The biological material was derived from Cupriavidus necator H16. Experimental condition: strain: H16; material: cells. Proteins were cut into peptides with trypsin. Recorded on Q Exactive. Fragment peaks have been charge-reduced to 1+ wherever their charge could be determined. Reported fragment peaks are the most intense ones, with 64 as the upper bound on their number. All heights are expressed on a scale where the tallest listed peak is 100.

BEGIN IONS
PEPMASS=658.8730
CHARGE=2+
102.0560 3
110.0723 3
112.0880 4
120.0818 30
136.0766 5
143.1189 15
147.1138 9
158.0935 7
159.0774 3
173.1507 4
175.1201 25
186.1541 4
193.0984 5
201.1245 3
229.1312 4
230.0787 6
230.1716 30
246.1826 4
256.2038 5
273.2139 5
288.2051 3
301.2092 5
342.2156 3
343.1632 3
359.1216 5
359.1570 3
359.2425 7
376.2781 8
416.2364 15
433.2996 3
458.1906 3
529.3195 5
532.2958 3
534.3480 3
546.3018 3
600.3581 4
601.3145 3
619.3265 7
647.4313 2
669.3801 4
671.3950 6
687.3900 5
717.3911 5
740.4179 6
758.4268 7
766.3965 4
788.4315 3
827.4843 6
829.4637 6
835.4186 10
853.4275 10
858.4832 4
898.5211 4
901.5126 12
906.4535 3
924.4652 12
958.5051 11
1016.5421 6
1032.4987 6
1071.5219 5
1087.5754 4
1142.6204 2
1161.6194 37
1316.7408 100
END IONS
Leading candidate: (+229.16)-ADLASAAELAR 99%
Modified residues: a TMT 6/10/11-plex tag on the N-terminus
Elemental formula: C53[13C]4H98N15[15N]O19
Calculated mass: 1315.7299 Da
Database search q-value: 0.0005
From protein: GTP-binding protein (H16_A0193, Q0KF76)
Protein positions: 170-180
Protein's organism: Cupriavidus necator
Order not shown by the fragments: L9-A10
Ions assigned: 102.0560 imm E; 112.0880 imm R-NH3; 158.0935 y1-NH3; 175.1201 y1; 229.1312 y2-NH3; 230.1716 intact tag; 273.2139 a1; 301.2092 b1; 342.2156 y3-NH3; 359.1570 internal-SAAE; 359.2425 y3; 416.2364 b2; 529.3195 b3; 600.3581 b4; 669.3801 b5-H2O; 687.3900 b5; 717.3911 y7; 740.4179 b6-H2O; 758.4268 b6; 788.4315 y8; 829.4637 b7; 901.5126 y9; 958.5051 b8; 1016.5421 y10; 1142.6204 b10; 1316.7408 precursor